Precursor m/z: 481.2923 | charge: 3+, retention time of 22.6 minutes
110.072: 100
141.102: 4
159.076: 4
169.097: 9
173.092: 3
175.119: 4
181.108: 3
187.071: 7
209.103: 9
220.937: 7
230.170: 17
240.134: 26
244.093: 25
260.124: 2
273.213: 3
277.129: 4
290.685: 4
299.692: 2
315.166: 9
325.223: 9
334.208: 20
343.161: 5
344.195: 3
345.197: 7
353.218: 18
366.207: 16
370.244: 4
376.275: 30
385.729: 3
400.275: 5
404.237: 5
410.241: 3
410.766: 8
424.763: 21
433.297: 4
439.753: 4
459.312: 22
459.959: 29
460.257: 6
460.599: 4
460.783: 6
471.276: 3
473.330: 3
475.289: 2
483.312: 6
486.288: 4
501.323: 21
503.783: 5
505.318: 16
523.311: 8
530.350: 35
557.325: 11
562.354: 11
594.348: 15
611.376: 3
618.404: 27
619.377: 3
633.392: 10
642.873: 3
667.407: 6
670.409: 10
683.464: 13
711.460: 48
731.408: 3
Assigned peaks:
- 110.072: imm H
- 230.170: whole tag
- 334.208: y4-CH4SO^2
- 366.207: y4^2
- 376.275: y1
- 400.275: b2
- 424.763: b6^2
- 459.312: y2-CH4SO
- 459.959: precursor-CH4SO^3
- 471.276: y6^2
- 473.330: a3
- 475.289: precursor-H2O^3
- 483.312: b3-H2O
- 501.323: b3
- 523.311: y2
- 530.350: y3-CH4SO
- 594.348: y3
- 667.407: y4-CH4SO
- 683.464: a5
- 711.460: b5
- 731.408: y4
Candidates:
  [TMT6plex]-GITPLHAM[Oxidation]K[TMT6plex] (99%)
Modified residues: a TMT 6/10/11-plex tag on the N-terminus, oxidation on M8 and a TMT 6/10/11-plex tag on K9
Molecular formula: C59[13C]8H114N14[15N]2O16S
Calculated monoisotopic mass: 1440.8529 Da
Error: +1.5 ppm
Matched intensity: 57%
Cleavages seen: 6 of 8
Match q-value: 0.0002
Order taken from the database: G1-I2, P4-L5

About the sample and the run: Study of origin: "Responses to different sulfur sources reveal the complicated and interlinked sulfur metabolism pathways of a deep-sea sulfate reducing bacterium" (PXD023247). Organism: Oceanidesulfovibrio marinus. Sample details: run type: fraction series; strain: CS1; material: cells. Protease for the digest: trypsin. Fragmentation by HCD; spectra measured on Q Exactive Plus.